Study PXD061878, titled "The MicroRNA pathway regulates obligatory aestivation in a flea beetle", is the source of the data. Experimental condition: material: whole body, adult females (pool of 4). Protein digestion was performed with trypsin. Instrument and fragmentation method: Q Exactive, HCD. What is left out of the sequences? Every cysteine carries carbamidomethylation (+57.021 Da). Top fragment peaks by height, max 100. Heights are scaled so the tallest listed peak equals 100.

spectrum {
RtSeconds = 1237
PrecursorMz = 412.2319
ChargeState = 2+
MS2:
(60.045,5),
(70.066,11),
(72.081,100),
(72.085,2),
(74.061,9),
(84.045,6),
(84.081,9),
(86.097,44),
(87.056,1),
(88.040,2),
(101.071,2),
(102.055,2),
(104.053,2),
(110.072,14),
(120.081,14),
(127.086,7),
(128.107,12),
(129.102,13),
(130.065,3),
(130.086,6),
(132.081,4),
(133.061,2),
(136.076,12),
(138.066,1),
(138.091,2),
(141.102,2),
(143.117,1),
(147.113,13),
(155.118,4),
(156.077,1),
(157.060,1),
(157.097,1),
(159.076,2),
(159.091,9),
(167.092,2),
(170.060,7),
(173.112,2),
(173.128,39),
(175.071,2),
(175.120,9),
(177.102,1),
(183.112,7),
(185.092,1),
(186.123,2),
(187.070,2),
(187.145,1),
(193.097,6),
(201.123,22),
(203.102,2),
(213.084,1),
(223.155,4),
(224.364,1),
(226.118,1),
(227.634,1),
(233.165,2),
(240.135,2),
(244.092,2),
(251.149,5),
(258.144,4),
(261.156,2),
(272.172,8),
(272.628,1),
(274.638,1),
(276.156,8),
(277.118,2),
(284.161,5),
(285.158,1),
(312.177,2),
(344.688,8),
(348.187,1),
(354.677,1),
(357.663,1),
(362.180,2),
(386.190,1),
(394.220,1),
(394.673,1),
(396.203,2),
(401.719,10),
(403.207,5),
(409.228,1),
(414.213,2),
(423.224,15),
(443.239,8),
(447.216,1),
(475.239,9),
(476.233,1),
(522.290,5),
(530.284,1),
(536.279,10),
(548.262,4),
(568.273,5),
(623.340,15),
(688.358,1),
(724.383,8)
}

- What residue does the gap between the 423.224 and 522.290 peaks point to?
  Observed difference: 99.066. Matching residue: valine (V). Residue mass: 99.068.

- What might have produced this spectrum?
  * VTTVFEK	99%

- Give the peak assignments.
  y1 +K (147.113), y2 +E (276.156), y3 +F (423.224), y4 +V (522.290), y5 +T (623.340), y5^2 (312.177), y6 +T (724.383), b2 +VT (201.123), y1-H2O (129.102), y1-NH3 (130.086), y2-H2O (258.144), b2-H2O (183.112), b3-H2O (284.161), a2 (173.128), internal-TT-H2O (185.092), internal-TT (203.102), internal-FE (277.118), immonium V (72.081), immonium T (74.061), immonium E-H2O (84.045), immonium K-NH3 (84.081), immonium E (102.055), immonium F (120.081)

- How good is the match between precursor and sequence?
  Using the theoretical m/z of 412.2316, one obtains an error of +0.6 ppm.